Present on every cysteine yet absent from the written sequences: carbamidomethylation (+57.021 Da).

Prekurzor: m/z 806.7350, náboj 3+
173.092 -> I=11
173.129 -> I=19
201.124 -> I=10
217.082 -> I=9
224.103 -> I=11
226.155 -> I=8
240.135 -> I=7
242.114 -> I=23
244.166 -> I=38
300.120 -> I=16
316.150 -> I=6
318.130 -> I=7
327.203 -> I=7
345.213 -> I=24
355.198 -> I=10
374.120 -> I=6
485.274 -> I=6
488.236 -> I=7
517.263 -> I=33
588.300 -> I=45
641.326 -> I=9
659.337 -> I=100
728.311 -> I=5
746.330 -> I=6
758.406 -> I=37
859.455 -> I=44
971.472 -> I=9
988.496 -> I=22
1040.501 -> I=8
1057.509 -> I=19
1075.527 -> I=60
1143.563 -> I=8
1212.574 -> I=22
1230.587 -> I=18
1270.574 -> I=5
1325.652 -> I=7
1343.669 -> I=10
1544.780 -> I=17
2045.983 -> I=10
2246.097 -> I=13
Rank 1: ATSIDEEKPTASISETVAAGDTPK (near certain)
Mods: none; Formula: C101H168N26O42; Precursor error: +0.9 ppm; Intensity explained: 94%; Bonds covered: 16 of 23; From protein: Uncharacterized protein (BJF96_g2424, A0AA44WNW9); Position in protein: 323-346; Organism: Verticillium dahliae; Order not shown by the fragments: A1-T2, S3-I4, E6-K8, T10-A11, G20-D21, P23-K24
Peak identities:
173.092 -> I=11 [b2]
173.129 -> I=19 [SI-CO internal]
201.124 -> I=10 [SI internal]
217.082 -> I=9 [SE internal]
224.103 -> I=11 [none]
226.155 -> I=8 [y2-H2O]
240.135 -> I=7 [none]
242.114 -> I=23 [b3-H2O]
244.166 -> I=38 [y2]
300.120 -> I=16 [SET-H2O internal]
316.150 -> I=6 [SID internal]
318.130 -> I=7 [SET internal]
327.203 -> I=7 [y3-H2O]
345.213 -> I=24 [y3]
355.198 -> I=10 [b4-H2O]
374.120 -> I=6 [DEE internal]
485.274 -> I=6 [none]
488.236 -> I=7 [b5]
517.263 -> I=33 [y5]
588.300 -> I=45 [y6]
641.326 -> I=9 [y7-H2O]
659.337 -> I=100 [y7]
728.311 -> I=5 [b7-H2O]
746.330 -> I=6 [none]
758.406 -> I=37 [y8]
859.455 -> I=44 [y9]
971.472 -> I=9 [b9]
988.496 -> I=22 [y10]
1040.501 -> I=8 [none]
1057.509 -> I=19 [y11-H2O]
1075.527 -> I=60 [y11]
1143.563 -> I=8 [b11]
1212.574 -> I=22 [b12-H2O]
1230.587 -> I=18 [b12]
1270.574 -> I=5 [none]
1325.652 -> I=7 [b13-H2O]
1343.669 -> I=10 [b13]
1544.780 -> I=17 [y16]
2045.983 -> I=10 [y20]
2246.097 -> I=13 [y22]

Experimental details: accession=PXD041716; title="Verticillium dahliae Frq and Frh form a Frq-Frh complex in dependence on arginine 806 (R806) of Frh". The sample is from Verticillium dahliae JR2. Proteolysis: trypsin. Mass spectrometer used: Q Exactive HF. Note that fragments of known charge are reported as if singly charged.